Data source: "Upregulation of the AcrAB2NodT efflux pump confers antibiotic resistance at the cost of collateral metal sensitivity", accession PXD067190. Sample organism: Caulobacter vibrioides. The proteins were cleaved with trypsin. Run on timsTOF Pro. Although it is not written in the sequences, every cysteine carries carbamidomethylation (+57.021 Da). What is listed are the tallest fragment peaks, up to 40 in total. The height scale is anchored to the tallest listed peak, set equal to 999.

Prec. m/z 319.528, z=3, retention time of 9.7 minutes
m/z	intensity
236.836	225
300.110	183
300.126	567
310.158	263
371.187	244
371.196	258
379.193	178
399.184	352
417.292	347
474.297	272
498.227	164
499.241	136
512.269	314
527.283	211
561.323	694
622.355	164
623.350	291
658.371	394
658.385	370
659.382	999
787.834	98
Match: VAKPSDVLK
Posterior probability: 0.90
Next best: n/a
Modifications: none | Chemical formula: C43H77N11O13 | Calculated monoisotopic mass: 955.5702 Da | Share of listed intensity explained: 25% | Cleavages seen: 3 of 8 | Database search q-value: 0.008 | From protein: Polyribonucleotide nucleotidyltransferase (pnp, Q9AC32) | Position in protein: 661-669 | Protein's organism: Caulobacter vibrioides | Observed mass: 955.562 Da
Annotated peaks: 561.323: y5, 658.371: y6, 512.269: PSDVL internal, 474.297: y4